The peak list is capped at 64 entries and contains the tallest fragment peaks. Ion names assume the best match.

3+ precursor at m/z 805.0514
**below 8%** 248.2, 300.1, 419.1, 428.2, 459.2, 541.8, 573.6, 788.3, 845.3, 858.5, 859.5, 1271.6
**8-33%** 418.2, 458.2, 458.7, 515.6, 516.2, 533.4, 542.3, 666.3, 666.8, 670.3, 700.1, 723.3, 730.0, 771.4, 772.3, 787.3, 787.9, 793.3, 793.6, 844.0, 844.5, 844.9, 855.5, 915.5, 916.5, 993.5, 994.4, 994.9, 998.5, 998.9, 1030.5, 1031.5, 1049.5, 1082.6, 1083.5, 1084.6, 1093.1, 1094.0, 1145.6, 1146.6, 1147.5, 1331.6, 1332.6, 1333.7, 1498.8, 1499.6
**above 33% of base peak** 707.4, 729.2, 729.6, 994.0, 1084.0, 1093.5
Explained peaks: 248.2 is y(2) +TK; 418.2 is y(4) +AV; 533.4 is y(5) +D; 670.3 is y(6) +H; 771.4 is y(7) +T; 858.5 is y(8) +S; 915.5 is y(9) +G; 458.2 is y(9)(2+); 1030.5 is y(10) +D; 1145.6 is y(11) +D; 573.6 is y(11)(2+); 1331.6 is y(12) +W; 844.0 is y(16)(2+); 994.0 is y(19)(2+) +GGK(cam); 1093.5 is y(21)(2+) +AQ; 729.2 is y(21)(3+); 772.3 is y(22)(3+) +E; 300.1 is b(3) +VEA; 428.2 is b(4) +Q; 855.5 is b(9); 1082.6 is b(11) +NL; 541.8 is b(11)(2+); 1498.8 is b(14) +WDD; 998.5 is b(19)(2+); 1083.5 is b(21)(2+) +AV; 516.2 is y(5)-NH3 or y(10)(2+); 666.3 is y(12)(2+) or b(19)(3+); 916.5 is y(9) 13C; 1031.5 is y(10) 13C; 1499.6 is b(14) 13C
Proposed peptides:
#1 VEAQGGK(cam)GANLWDDGSTHDAVTK [favoured]
Observed mass: 2412.132 Da

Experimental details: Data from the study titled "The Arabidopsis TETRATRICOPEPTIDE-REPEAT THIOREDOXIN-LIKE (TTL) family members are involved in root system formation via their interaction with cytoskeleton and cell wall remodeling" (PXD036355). The biological material was derived from Arabidopsis thaliana. Sample conditions: material: seedlings (2-week-old); extract: anti-GFP immunoprecipitate. Digest: trypsin. The measurements were made on Orbitrap Fusion. Expect fragment mass errors of up to 0.5 m/z.